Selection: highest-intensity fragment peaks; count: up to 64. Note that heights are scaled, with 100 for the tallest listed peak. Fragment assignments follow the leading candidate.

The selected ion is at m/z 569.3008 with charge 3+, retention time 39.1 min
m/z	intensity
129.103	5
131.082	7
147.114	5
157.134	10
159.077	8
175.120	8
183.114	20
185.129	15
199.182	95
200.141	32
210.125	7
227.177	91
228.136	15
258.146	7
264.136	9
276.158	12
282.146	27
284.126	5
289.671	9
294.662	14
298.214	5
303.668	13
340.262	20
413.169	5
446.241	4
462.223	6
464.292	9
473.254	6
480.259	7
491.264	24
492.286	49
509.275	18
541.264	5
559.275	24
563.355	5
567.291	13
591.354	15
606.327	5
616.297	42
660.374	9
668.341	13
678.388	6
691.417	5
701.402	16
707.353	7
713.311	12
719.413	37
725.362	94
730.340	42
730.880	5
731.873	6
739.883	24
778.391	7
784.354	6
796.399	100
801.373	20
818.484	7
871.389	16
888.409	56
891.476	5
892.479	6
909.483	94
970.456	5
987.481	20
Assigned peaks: 129.103 y1-H2O, 147.114 y1, 200.141 a2, 210.125 b2-H2O, 228.136 b2, 258.146 y2-H2O, 264.136 internal PPS-H2O, 276.158 y2, 282.146 internal PPS, 284.126 internal PGE, 413.169 internal PGEE, 462.223 y4, 491.264 b5-H2O, 492.286 internal PPSPL, 509.275 b5, 541.264 y5-H2O, 559.275 y5, 591.354 internal PPSPLV, 606.327 b6, 616.297 y6, 691.417 a7, 701.402 b7-H2O, 713.311 y7-NH3, 719.413 b7, 730.340 y7, 730.880 y15-H2O^2, 739.883 y15^2, 784.354 y8-NH3, 801.373 y8, 818.484 b8, 871.389 y9-NH3, 888.409 y9, 970.456 y10-NH3, 987.481 y10
Sequence: QVPPSPLVSANGPGEEK
Certainty: 99%
Monoisotopic mass: 1704.8683 Da
Precursor error: +7.2 ppm
Explained intensity: 45%
Backbone bonds with an ion: 12 of 16
Protein's organism: Homo sapiens
Precursor neutral mass: 1704.881 Da
Residues whose order the peaks leave open: Q1-V2, P3-S5, G14-E15

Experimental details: In terms of species, the sample is from Homo sapiens. MS/MS fragmentation: HCD.